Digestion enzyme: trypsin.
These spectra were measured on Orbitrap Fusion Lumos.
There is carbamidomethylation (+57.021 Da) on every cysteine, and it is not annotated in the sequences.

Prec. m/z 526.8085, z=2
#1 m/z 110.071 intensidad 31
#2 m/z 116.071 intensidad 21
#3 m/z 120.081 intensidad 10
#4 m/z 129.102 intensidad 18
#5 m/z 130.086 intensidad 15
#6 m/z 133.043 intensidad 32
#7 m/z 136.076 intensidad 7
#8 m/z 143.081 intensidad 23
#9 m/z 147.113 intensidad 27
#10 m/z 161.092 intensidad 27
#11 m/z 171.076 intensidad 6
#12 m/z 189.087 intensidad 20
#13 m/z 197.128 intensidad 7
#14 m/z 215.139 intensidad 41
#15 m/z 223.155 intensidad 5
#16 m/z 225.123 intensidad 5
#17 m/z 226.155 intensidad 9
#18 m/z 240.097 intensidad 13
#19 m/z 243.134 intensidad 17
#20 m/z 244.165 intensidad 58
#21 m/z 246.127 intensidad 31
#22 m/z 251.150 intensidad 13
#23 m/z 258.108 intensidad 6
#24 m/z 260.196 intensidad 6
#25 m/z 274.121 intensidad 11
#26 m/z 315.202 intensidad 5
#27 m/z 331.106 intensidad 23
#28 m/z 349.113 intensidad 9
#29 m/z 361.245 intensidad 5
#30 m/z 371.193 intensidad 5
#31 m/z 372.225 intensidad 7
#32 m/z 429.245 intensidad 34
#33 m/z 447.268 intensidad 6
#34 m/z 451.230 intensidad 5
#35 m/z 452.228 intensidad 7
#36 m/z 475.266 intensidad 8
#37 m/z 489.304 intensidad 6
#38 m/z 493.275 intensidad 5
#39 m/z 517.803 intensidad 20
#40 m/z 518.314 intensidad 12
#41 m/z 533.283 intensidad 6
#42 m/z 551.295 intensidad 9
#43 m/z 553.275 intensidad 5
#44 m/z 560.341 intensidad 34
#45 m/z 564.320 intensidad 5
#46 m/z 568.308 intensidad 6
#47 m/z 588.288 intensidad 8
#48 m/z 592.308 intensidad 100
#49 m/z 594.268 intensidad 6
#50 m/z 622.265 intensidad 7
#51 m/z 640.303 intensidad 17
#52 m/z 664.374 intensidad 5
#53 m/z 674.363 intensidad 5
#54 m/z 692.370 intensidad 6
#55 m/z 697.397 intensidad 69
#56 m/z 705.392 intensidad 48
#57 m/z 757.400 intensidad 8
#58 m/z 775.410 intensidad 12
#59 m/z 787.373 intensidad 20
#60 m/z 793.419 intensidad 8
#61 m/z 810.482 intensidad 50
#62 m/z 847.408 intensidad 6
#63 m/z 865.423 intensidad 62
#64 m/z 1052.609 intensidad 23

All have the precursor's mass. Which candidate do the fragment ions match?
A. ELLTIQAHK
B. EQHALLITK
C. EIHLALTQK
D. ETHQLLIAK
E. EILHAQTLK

Final answer: E, EILHAQTLK.

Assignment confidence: near certain, 99%
Identified fragments: 697.40 y6, 810.48 y7, 215.14 a2, 560.34 y5, 110.07 imm(H), 147.11 y1, 1052.61 prec, 517.80 prec-H2O 2+, 129.10 y1-H2O, 243.13 b2, 130.09 y1-NH3, 775.41 b7-H2O, 793.42 b7, 475.27 b4-H2O, 489.30 y4, 260.20 y2, 692.37 b6, 361.25 y3, 664.37 a6, 564.32 b5, 493.28 b4, 674.36 b6-H2O, 225.12 b2-H2O